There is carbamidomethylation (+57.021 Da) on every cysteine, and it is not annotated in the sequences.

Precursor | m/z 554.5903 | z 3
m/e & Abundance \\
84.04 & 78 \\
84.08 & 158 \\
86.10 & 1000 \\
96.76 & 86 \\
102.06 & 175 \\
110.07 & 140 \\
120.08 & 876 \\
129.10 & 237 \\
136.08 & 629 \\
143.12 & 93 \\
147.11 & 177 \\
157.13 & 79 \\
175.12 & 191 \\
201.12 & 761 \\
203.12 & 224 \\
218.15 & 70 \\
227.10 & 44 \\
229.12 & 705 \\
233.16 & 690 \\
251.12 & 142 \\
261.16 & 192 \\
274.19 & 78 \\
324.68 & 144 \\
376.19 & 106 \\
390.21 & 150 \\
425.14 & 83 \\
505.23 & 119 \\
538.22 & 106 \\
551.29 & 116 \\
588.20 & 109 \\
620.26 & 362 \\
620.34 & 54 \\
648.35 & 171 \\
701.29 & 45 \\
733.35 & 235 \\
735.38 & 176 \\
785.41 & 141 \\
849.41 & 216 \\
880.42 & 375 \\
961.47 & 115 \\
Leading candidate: YGDDHIPESPYNVR
Chance of being right: 0.99
Other candidates: none in contention
Chemical formula: C73H104N20O25; Calculated mass: 1660.7481 Da; Mass error: +0.6 ppm; Backbone bonds with an ion: 7 of 13; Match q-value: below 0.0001; Source protein: Calponin-homology (CH) domain-containing protein (TRIADDRAFT_62084, B3SCS9); Observed mass: 1660.749 Da; Residues the ladder does not order: Y1-H5, P7-E8, Y11-N12
Interpreted peaks: imm. E-H2O 84.04, imm. L/I 86.10, imm. E 102.06, imm. H 110.07, imm. Y 136.08, y1 175.12, y2 274.19, y5^2+ 324.68, int(GDDH) 425.14, y4 551.29, b5 588.20, y5 648.35, b6 701.29, y6 735.38, y8 961.47

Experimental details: Biological source: Trichoplax sp. H2. Protease used: trypsin. MS/MS on Q Exactive, fragmentation by HCD.